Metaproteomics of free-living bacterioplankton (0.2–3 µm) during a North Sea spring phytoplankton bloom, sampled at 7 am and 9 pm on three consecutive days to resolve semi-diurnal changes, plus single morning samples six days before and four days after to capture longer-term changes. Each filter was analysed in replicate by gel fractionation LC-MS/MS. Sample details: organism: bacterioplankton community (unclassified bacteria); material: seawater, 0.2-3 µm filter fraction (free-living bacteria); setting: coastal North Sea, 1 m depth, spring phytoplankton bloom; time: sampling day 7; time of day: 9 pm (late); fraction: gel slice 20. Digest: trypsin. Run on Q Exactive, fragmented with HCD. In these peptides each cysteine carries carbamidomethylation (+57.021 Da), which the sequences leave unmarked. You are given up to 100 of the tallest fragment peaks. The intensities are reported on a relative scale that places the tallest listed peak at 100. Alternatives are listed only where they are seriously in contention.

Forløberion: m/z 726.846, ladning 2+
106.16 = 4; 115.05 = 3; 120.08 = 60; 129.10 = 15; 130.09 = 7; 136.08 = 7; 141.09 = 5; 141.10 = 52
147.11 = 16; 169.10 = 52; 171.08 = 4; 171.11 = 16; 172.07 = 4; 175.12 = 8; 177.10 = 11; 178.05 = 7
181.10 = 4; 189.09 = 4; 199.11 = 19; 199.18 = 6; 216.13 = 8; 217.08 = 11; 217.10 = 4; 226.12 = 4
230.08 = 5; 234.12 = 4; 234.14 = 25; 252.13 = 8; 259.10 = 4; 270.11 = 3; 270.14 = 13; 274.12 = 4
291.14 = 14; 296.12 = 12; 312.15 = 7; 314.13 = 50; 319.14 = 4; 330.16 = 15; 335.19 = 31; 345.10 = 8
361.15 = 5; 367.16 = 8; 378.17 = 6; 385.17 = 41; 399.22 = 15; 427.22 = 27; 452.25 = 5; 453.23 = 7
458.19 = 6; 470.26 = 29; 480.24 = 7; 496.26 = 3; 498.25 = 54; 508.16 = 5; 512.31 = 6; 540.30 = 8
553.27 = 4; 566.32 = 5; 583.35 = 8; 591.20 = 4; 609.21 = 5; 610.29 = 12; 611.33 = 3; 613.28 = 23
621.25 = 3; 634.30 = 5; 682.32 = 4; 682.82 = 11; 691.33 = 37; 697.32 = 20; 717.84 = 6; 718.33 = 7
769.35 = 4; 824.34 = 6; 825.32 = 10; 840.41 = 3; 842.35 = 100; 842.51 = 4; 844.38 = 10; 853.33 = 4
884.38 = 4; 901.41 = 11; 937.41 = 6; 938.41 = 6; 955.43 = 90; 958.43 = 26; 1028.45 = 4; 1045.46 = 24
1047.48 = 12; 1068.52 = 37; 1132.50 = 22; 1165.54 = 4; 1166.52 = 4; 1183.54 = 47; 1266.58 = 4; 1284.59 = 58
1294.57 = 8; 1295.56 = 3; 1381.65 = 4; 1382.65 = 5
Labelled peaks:
y1 +K 147.11
y2 +S 234.14
y3 +T 335.19
y5 +DY 613.28
y7 +ND 842.35
y9 +LL 1068.52
y10 +D 1183.54
y11 +T 1284.59
y12 +P 1381.65
y12 2+ 691.33
b2 +AP 169.10
b3 +T 270.14
b4 +D 385.17
b5 +L 498.25
b8 +LND 840.41
b9 +D 955.43
y1-H2O 129.10
y1-NH3 130.09
y2-H2O 216.13
y7-H2O 824.34
y7-NH3 825.32
y10-H2O 1165.54
y10-NH3 1166.52
y11-H2O 1266.58
y12-H2O 2+ 682.32
b3-H2O 252.13
b4-H2O 367.16
b5-H2O 480.24
b9-NH3 938.41
a2 141.10
a5 470.26
precursor-H2O 2+ 717.84
precursor-NH3 2+ 718.33
internal TS-H2O 171.08
internal PT-CO 171.11
internal PT-H2O 181.10
internal TS 189.09
internal PT 199.11
internal TD 217.08
internal ND 230.08
internal PTD-H2O 296.12
internal TDL-H2O 312.15
internal PTD 314.13
internal TDL 330.16
internal NDD 345.10
internal PTDL 427.22
internal LNDD 458.19
internal PTDLL 540.30
imm(Y) 136.08
y12 isotope 1382.65
Putative IDs:
1) APTDLLNDDYTSK | 99%
Modifications: none
Formula: C62H97N15O25
Theoretical neutral mass: 1451.6780 Da
Backbone bonds with an ion: 11 of 12
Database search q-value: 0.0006
Measured neutral mass: 1451.677 Da